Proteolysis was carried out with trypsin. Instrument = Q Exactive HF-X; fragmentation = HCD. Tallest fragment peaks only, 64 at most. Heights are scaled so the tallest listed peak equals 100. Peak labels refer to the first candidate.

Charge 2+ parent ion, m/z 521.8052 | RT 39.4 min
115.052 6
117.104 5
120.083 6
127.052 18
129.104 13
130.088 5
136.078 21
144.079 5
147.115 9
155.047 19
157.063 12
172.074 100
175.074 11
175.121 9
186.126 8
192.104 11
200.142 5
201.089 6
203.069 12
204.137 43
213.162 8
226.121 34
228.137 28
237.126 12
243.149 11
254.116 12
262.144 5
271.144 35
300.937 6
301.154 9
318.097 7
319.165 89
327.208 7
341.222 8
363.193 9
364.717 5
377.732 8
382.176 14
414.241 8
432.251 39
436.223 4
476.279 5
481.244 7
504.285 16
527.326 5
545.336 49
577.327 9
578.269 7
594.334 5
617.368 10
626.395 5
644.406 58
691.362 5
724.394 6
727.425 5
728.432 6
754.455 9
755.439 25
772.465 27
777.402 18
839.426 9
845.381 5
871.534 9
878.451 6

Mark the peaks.
129.10 is y1-H2O; 130.09 is y1-NH3; 144.08 is a2; 147.12 is y1; 155.05 is b2-NH3; 172.07 is b2; 186.13 is y2-H2O; 200.14 is int. VQ-CO; 204.14 is y2; 213.16 is int. VL; 228.14 is int. VQ; 243.15 is a3; 254.12 is b3-NH3; 271.14 is b3; 301.15 is y3-H2O; 319.17 is y3; 327.21 is int. VQV; 341.22 is int. QVL; 382.18 is b4-NH3; 414.24 is y4-H2O; 432.25 is y4; 481.24 is b5-NH3; 545.34 is y5; 594.33 is b6-NH3; 644.41 is y6; 755.44 is y7-NH3; 772.47 is y7; 871.53 is y8

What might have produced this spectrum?
GNVQVLIN[Deamidated]GK
Posterior probability: 0.99
Runners-up: n/a